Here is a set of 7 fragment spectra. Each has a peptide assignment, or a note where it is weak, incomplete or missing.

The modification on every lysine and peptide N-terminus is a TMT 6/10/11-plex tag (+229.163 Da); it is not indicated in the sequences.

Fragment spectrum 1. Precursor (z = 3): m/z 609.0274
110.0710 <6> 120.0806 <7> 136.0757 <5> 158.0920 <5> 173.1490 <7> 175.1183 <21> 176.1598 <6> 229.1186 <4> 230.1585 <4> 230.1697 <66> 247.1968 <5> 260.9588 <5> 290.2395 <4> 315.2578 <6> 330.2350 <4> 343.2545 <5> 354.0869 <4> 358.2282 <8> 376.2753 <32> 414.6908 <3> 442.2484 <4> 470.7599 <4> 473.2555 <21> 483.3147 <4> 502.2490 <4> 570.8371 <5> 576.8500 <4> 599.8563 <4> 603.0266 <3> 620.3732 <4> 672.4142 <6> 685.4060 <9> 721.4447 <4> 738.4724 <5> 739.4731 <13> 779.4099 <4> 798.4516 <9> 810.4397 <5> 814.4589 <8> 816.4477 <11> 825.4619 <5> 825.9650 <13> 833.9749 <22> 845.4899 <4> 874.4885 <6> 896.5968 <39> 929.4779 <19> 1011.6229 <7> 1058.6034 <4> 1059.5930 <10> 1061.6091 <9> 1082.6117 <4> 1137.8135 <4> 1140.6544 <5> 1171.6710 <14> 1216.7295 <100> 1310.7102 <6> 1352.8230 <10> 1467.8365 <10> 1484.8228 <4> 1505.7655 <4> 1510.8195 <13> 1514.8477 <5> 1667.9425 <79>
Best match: QDLVEDYKK [99%]
Chemical formula: C74[13C]12H140N15[15N]3O24
Order not fixed by the main ion series: Y7-K8
Peak identities:
110.0710 <6>[unknown] 120.0806 <7>[unknown] 136.0757 <5>[immonium Y] 158.0920 <5>[unknown] 173.1490 <7>[unknown] 175.1183 <21>[unknown] 176.1598 <6>[unknown] 229.1186 <4>[unknown] 230.1585 <4>[unknown] 230.1697 <66>[intact tag] 247.1968 <5>[unknown] 260.9588 <5>[unknown] 290.2395 <4>[unknown] 315.2578 <6>[unknown] 330.2350 <4>[a1] 343.2545 <5>[unknown] 354.0869 <4>[unknown] 358.2282 <8>[b1] 376.2753 <32>[y1] 414.6908 <3>[unknown] 442.2484 <4>[unknown] 470.7599 <4>[unknown] 473.2555 <21>[b2] 483.3147 <4>[unknown] 502.2490 <4>[unknown] 570.8371 <5>[y5 2+] 576.8500 <4>[unknown] 599.8563 <4>[unknown] 603.0266 <3>[prec-H2O 3+] 620.3732 <4>[y6 2+] 672.4142 <6>[unknown] 685.4060 <9>[b4] 721.4447 <4>[unknown] 738.4724 <5>[unknown] 739.4731 <13>[unknown] 779.4099 <4>[unknown] 798.4516 <9>[unknown] 810.4397 <5>[unknown] 814.4589 <8>[unknown] 816.4477 <11>[unknown] 825.4619 <5>[unknown] 825.9650 <13>[unknown] 833.9749 <22>[unknown] 845.4899 <4>[unknown] 874.4885 <6>[unknown] 896.5968 <39>[y3] 929.4779 <19>[b6] 1011.6229 <7>[y4] 1058.6034 <4>[unknown] 1059.5930 <10>[unknown] 1061.6091 <9>[unknown] 1082.6117 <4>[unknown] 1137.8135 <4>[unknown] 1140.6544 <5>[unknown] 1171.6710 <14>[unknown] 1216.7295 <100>[unknown] 1310.7102 <6>[unknown] 1352.8230 <10>[y7] 1467.8365 <10>[y8] 1484.8228 <4>[unknown] 1505.7655 <4>[unknown] 1510.8195 <13>[unknown] 1514.8477 <5>[unknown] 1667.9425 <79>[unknown]

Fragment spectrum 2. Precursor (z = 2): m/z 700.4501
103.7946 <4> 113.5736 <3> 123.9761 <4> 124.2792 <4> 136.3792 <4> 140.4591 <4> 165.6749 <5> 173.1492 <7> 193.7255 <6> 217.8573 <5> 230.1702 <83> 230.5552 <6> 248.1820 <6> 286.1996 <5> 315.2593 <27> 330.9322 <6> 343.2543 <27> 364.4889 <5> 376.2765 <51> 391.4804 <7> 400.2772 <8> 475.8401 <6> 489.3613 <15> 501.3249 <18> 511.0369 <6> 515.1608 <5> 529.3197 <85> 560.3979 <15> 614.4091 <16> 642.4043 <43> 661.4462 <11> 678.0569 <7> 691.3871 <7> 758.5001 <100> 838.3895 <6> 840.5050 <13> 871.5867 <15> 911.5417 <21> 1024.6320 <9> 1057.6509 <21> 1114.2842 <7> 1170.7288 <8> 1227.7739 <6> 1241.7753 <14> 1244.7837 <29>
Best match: IGELPTALK [99%]
Chemical formula: C59[13C]8H116N12[15N]2O17
Order not fixed by the main ion series: none
Peak identities:
103.7946 <4>[unknown] 113.5736 <3>[unknown] 123.9761 <4>[unknown] 124.2792 <4>[unknown] 136.3792 <4>[unknown] 140.4591 <4>[unknown] 165.6749 <5>[unknown] 173.1492 <7>[unknown] 193.7255 <6>[unknown] 217.8573 <5>[unknown] 230.1702 <83>[intact tag] 230.5552 <6>[unknown] 248.1820 <6>[unknown] 286.1996 <5>[unknown] 315.2593 <27>[a1] 330.9322 <6>[unknown] 343.2543 <27>[b1] 364.4889 <5>[unknown] 376.2765 <51>[y1] 391.4804 <7>[unknown] 400.2772 <8>[b2] 475.8401 <6>[unknown] 489.3613 <15>[y2] 501.3249 <18>[a3] 511.0369 <6>[unknown] 515.1608 <5>[unknown] 529.3197 <85>[b3] 560.3979 <15>[y3] 614.4091 <16>[a4] 642.4043 <43>[b4] 661.4462 <11>[y4] 678.0569 <7>[unknown] 691.3871 <7>[unknown] 758.5001 <100>[y5] 838.3895 <6>[unknown] 840.5050 <13>[b6] 871.5867 <15>[y6] 911.5417 <21>[b7] 1024.6320 <9>[b8] 1057.6509 <21>[y8] 1114.2842 <7>[unknown] 1170.7288 <8>[unknown] 1227.7739 <6>[unknown] 1241.7753 <14>[unknown] 1244.7837 <29>[unknown]

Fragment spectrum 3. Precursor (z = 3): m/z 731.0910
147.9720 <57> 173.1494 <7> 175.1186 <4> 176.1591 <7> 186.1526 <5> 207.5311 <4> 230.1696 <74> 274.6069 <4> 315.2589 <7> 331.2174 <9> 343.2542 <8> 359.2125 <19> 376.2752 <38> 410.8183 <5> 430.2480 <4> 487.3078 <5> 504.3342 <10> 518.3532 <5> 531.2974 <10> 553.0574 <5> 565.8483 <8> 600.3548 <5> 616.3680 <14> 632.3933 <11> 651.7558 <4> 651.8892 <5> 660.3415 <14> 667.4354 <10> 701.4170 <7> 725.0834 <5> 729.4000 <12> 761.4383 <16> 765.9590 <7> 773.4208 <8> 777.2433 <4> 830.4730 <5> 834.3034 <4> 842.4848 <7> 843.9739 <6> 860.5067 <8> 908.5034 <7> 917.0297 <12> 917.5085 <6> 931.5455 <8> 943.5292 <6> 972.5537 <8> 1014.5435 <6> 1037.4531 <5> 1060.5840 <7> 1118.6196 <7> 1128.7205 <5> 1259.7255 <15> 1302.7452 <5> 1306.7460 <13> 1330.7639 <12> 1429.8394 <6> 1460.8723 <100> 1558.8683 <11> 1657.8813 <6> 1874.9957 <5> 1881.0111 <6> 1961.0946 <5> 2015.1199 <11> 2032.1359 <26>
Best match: EATELKEAVEQQK with an M+1 precursor [99%]
Chemical formula: C87[13C]12H167N20[15N]3O31
Order not fixed by the main ion series: none
Peak identities:
147.9720 <57>[unknown] 173.1494 <7>[unknown] 175.1186 <4>[unknown] 176.1591 <7>[unknown] 186.1526 <5>[unknown] 207.5311 <4>[unknown] 230.1696 <74>[intact tag] 274.6069 <4>[unknown] 315.2589 <7>[unknown] 331.2174 <9>[a1] 343.2542 <8>[unknown] 359.2125 <19>[b1] 376.2752 <38>[y1] 410.8183 <5>[unknown] 430.2480 <4>[b2] 487.3078 <5>[y2-NH3] 504.3342 <10>[y2] 518.3532 <5>[unknown] 531.2974 <10>[b3] 553.0574 <5>[unknown] 565.8483 <8>[b6 2+] 600.3548 <5>[unknown] 616.3680 <14>[unknown] 632.3933 <11>[y3] 651.7558 <4>[unknown] 651.8892 <5>[unknown] 660.3415 <14>[b4] 667.4354 <10>[unknown] 701.4170 <7>[unknown] 725.0834 <5>[prec-NH3 3+] 729.4000 <12>[unknown] 761.4383 <16>[y4] 765.9590 <7>[y9 2+] 773.4208 <8>[b5] 777.2433 <4>[unknown] 830.4730 <5>[y10 2+] 834.3034 <4>[unknown] 842.4848 <7>[y5-H2O] 843.9739 <6>[b11 2+] 860.5067 <8>[y5] 908.5034 <7>[unknown] 917.0297 <12>[unknown] 917.5085 <6>[unknown] 931.5455 <8>[y6] 943.5292 <6>[unknown] 972.5537 <8>[unknown] 1014.5435 <6>[unknown] 1037.4531 <5>[unknown] 1060.5840 <7>[y7] 1118.6196 <7>[unknown] 1128.7205 <5>[unknown] 1259.7255 <15>[b7] 1302.7452 <5>[unknown] 1306.7460 <13>[unknown] 1330.7639 <12>[b8] 1429.8394 <6>[b9] 1460.8723 <100>[unknown] 1558.8683 <11>[b10] 1657.8813 <6>[unknown] 1874.9957 <5>[unknown] 1881.0111 <6>[unknown] 1961.0946 <5>[unknown] 2015.1199 <11>[unknown] 2032.1359 <26>[unknown]

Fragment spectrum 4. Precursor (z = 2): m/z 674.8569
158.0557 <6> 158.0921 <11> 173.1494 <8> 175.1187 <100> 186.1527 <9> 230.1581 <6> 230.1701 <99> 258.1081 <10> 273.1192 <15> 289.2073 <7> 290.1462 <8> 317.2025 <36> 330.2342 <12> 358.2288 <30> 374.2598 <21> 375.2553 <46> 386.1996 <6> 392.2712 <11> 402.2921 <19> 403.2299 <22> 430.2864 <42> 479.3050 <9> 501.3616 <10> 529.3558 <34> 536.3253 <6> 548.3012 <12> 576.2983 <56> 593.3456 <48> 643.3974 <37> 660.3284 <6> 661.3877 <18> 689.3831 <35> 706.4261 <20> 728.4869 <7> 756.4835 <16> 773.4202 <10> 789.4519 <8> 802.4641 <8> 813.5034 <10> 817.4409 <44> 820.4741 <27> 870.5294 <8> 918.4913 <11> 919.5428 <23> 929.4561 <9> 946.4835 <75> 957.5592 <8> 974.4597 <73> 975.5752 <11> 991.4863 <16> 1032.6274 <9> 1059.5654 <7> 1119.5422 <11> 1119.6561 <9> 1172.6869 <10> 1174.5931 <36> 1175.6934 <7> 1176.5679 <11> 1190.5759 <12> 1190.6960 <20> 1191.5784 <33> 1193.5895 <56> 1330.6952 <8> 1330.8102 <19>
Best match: QW[Dioxidation]LQEIDR [90%]
Chemical formula: C56[13C]4H94N15[15N]O19
Order not fixed by the main ion series: none
Peak identities:
158.0557 <6>[unknown] 158.0921 <11>[y1-NH3] 173.1494 <8>[unknown] 175.1187 <100>[y1] 186.1527 <9>[unknown] 230.1581 <6>[unknown] 230.1701 <99>[intact tag] 258.1081 <10>[internal-QE] 273.1192 <15>[y2-NH3] 289.2073 <7>[unknown] 290.1462 <8>[y2] 317.2025 <36>[unknown] 330.2342 <12>[a1] 358.2288 <30>[b1] 374.2598 <21>[unknown] 375.2553 <46>[unknown] 386.1996 <6>[y3-NH3] 392.2712 <11>[unknown] 402.2921 <19>[unknown] 403.2299 <22>[y3] 430.2864 <42>[unknown] 479.3050 <9>[unknown] 501.3616 <10>[unknown] 529.3558 <34>[unknown] 536.3253 <6>[unknown] 548.3012 <12>[a2] 576.2983 <56>[b2] 593.3456 <48>[unknown] 643.3974 <37>[unknown] 660.3284 <6>[y5] 661.3877 <18>[a3] 689.3831 <35>[b3] 706.4261 <20>[unknown] 728.4869 <7>[unknown] 756.4835 <16>[unknown] 773.4202 <10>[y6] 789.4519 <8>[unknown] 802.4641 <8>[unknown] 813.5034 <10>[unknown] 817.4409 <44>[b4] 820.4741 <27>[unknown] 870.5294 <8>[unknown] 918.4913 <11>[a5] 919.5428 <23>[unknown] 929.4561 <9>[b5-NH3] 946.4835 <75>[b5] 957.5592 <8>[unknown] 974.4597 <73>[y7-NH3] 975.5752 <11>[unknown] 991.4863 <16>[y7] 1032.6274 <9>[unknown] 1059.5654 <7>[b6] 1119.5422 <11>[unknown] 1119.6561 <9>[unknown] 1172.6869 <10>[unknown] 1174.5931 <36>[b7] 1175.6934 <7>[unknown] 1176.5679 <11>[unknown] 1190.5759 <12>[unknown] 1190.6960 <20>[unknown] 1191.5784 <33>[unknown] 1193.5895 <56>[unknown] 1330.6952 <8>[unknown] 1330.8102 <19>[unknown]

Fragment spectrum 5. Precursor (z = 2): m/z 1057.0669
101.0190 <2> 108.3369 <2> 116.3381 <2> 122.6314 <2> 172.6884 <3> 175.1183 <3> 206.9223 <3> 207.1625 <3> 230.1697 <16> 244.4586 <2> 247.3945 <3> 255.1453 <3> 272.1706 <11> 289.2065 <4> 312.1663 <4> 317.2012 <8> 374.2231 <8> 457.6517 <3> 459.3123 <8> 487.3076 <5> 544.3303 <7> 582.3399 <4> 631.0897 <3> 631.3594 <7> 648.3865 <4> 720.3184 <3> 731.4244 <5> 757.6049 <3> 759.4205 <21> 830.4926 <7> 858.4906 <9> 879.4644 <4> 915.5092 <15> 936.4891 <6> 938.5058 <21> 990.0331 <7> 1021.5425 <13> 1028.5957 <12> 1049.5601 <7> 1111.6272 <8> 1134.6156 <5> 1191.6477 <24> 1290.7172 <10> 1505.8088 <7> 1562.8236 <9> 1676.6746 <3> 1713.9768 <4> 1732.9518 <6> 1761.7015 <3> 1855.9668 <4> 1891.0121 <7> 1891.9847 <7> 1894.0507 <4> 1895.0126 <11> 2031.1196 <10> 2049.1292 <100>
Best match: SGLGSQVGLM[Oxidation]P[Oxidation]GSVGPVGPR [70%]
Peak identities:
101.0190 <2>[unknown] 108.3369 <2>[unknown] 116.3381 <2>[unknown] 122.6314 <2>[unknown] 172.6884 <3>[unknown] 175.1183 <3>[y1] 206.9223 <3>[unknown] 207.1625 <3>[unknown] 230.1697 <16>[intact tag] 244.4586 <2>[unknown] 247.3945 <3>[unknown] 255.1453 <3>[y2-NH3] 272.1706 <11>[y2] 289.2065 <4>[a1] 312.1663 <4>[y3-NH3] 317.2012 <8>[b1] 374.2231 <8>[b2] 457.6517 <3>[unknown] 459.3123 <8>[a3] 487.3076 <5>[b3] 544.3303 <7>[b4] 582.3399 <4>[y6] 631.0897 <3>[unknown] 631.3594 <7>[b5] 648.3865 <4>[unknown] 720.3184 <3>[unknown] 731.4244 <5>[a6] 757.6049 <3>[unknown] 759.4205 <21>[b6] 830.4926 <7>[a7] 858.4906 <9>[b7] 879.4644 <4>[unknown] 915.5092 <15>[b8] 936.4891 <6>[unknown] 938.5058 <21>[y10] 990.0331 <7>[unknown] 1021.5425 <13>[y11-CH4SO] 1028.5957 <12>[b9] 1049.5601 <7>[unknown] 1111.6272 <8>[b10-CH4SO] 1134.6156 <5>[unknown] 1191.6477 <24>[y13-CH4SO] 1290.7172 <10>[y14-CH4SO] 1505.8088 <7>[y16-CH4SO] 1562.8236 <9>[y17-CH4SO] 1676.6746 <3>[unknown] 1713.9768 <4>[unknown] 1732.9518 <6>[unknown] 1761.7015 <3>[unknown] 1855.9668 <4>[unknown] 1891.0121 <7>[unknown] 1891.9847 <7>[unknown] 1894.0507 <4>[unknown] 1895.0126 <11>[unknown] 2031.1196 <10>[unknown] 2049.1292 <100>[unknown]

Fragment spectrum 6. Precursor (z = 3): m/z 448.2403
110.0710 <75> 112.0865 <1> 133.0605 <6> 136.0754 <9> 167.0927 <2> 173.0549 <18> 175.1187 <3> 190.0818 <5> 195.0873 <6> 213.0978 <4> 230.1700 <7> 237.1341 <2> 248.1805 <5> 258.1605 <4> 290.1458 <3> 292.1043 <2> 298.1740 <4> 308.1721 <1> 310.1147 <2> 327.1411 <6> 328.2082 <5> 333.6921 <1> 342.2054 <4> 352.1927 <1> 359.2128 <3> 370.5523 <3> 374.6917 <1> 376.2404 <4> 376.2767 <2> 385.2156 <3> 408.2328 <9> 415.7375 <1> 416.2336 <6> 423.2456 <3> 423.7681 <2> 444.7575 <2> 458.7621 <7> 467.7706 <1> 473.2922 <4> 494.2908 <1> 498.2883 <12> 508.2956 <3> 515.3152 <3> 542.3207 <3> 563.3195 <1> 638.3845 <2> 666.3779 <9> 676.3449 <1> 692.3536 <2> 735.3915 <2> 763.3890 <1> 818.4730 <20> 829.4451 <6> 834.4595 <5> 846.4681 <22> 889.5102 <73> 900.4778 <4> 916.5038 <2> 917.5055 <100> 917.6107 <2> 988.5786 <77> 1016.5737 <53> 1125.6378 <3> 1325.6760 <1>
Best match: ERPAYAVHGN [99%]
Chemical formula: C56[13C]4H92N17[15N]O17
Order not fixed by the main ion series: P3-A4
Peak identities:
110.0710 <75>[immonium H] 112.0865 <1>[immonium R-NH3] 133.0605 <6>[y1] 136.0754 <9>[immonium Y] 167.0927 <2>[internal-HG-CO] 173.0549 <18>[y2-NH3] 175.1187 <3>[unknown] 190.0818 <5>[y2] 195.0873 <6>[internal-HG] 213.0978 <4>[unknown] 230.1700 <7>[intact tag] 237.1341 <2>[internal-VH] 248.1805 <5>[unknown] 258.1605 <4>[b2 2+] 290.1458 <3>[unknown] 292.1043 <2>[unknown] 298.1740 <4>[b3-NH3 2+] 308.1721 <1>[internal-AVH] 310.1147 <2>[y3-NH3] 327.1411 <6>[y3] 328.2082 <5>[unknown] 333.6921 <1>[b4-NH3 2+] 342.2054 <4>[b4 2+] 352.1927 <1>[unknown] 359.2128 <3>[b1] 370.5523 <3>[unknown] 374.6917 <1>[unknown] 376.2404 <4>[unknown] 376.2767 <2>[unknown] 385.2156 <3>[unknown] 408.2328 <9>[unknown] 415.7375 <1>[unknown] 416.2336 <6>[unknown] 423.2456 <3>[unknown] 423.7681 <2>[unknown] 444.7575 <2>[unknown] 458.7621 <7>[unknown] 467.7706 <1>[unknown] 473.2922 <4>[unknown] 494.2908 <1>[unknown] 498.2883 <12>[b2-NH3] 508.2956 <3>[unknown] 515.3152 <3>[b2] 542.3207 <3>[unknown] 563.3195 <1>[unknown] 638.3845 <2>[unknown] 666.3779 <9>[b4-NH3] 676.3449 <1>[unknown] 692.3536 <2>[unknown] 735.3915 <2>[unknown] 763.3890 <1>[unknown] 818.4730 <20>[a5] 829.4451 <6>[b5-NH3] 834.4595 <5>[unknown] 846.4681 <22>[b5] 889.5102 <73>[a6] 900.4778 <4>[b6-NH3] 916.5038 <2>[unknown] 917.5055 <100>[b6] 917.6107 <2>[unknown] 988.5786 <77>[a7] 1016.5737 <53>[b7] 1125.6378 <3>[unknown] 1325.6760 <1>[unknown]

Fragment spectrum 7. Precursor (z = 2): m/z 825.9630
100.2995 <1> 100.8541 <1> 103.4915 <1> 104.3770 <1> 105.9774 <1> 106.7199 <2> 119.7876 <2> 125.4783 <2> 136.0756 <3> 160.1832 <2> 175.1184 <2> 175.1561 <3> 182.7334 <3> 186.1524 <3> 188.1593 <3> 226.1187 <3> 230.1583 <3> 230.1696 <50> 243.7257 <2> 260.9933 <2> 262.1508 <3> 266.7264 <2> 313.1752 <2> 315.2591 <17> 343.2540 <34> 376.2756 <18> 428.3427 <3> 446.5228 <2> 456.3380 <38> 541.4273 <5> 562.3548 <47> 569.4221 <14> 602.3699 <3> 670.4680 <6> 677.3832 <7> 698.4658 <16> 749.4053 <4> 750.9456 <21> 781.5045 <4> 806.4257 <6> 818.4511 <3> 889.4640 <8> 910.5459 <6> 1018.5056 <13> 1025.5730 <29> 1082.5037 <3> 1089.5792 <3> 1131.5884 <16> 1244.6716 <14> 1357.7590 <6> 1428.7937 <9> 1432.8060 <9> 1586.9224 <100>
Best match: LLIEM[Oxidation]EDWK [99%]
Chemical formula: C70[13C]8H125N13[15N]2O21S
Order not fixed by the main ion series: none
Peak identities:
100.2995 <1>[unknown] 100.8541 <1>[unknown] 103.4915 <1>[unknown] 104.3770 <1>[unknown] 105.9774 <1>[unknown] 106.7199 <2>[unknown] 119.7876 <2>[unknown] 125.4783 <2>[unknown] 136.0756 <3>[unknown] 160.1832 <2>[unknown] 175.1184 <2>[unknown] 175.1561 <3>[unknown] 182.7334 <3>[unknown] 186.1524 <3>[unknown] 188.1593 <3>[unknown] 226.1187 <3>[unknown] 230.1583 <3>[unknown] 230.1696 <50>[intact tag] 243.7257 <2>[unknown] 260.9933 <2>[unknown] 262.1508 <3>[unknown] 266.7264 <2>[unknown] 313.1752 <2>[unknown] 315.2591 <17>[a1] 343.2540 <34>[b1] 376.2756 <18>[y1] 428.3427 <3>[a2] 446.5228 <2>[unknown] 456.3380 <38>[b2] 541.4273 <5>[a3] 562.3548 <47>[y2] 569.4221 <14>[b3] 602.3699 <3>[unknown] 670.4680 <6>[a4] 677.3832 <7>[y3] 698.4658 <16>[b4] 749.4053 <4>[unknown] 750.9456 <21>[unknown] 781.5045 <4>[b5-CH4SO] 806.4257 <6>[y4] 818.4511 <3>[unknown] 889.4640 <8>[y5-CH4SO] 910.5459 <6>[b6-CH4SO] 1018.5056 <13>[y6-CH4SO] 1025.5730 <29>[b7-CH4SO] 1082.5037 <3>[y6] 1089.5792 <3>[b7] 1131.5884 <16>[y7-CH4SO] 1244.6716 <14>[y8-CH4SO] 1357.7590 <6>[unknown] 1428.7937 <9>[unknown] 1432.8060 <9>[unknown] 1586.9224 <100>[unknown]

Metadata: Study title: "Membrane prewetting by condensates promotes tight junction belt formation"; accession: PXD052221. Organism of origin: Canis lupus familiaris. APEX2 biotin-phenol labelling, SP3 digestion with trypsin, TMT10plex labelling, high-pH fractionation into 6 fractions, nanoLC on Orbitrap Fusion Lumos, data-dependent acquisition. The digest was prepared with trypsin. Recorded on Orbitrap Fusion Lumos.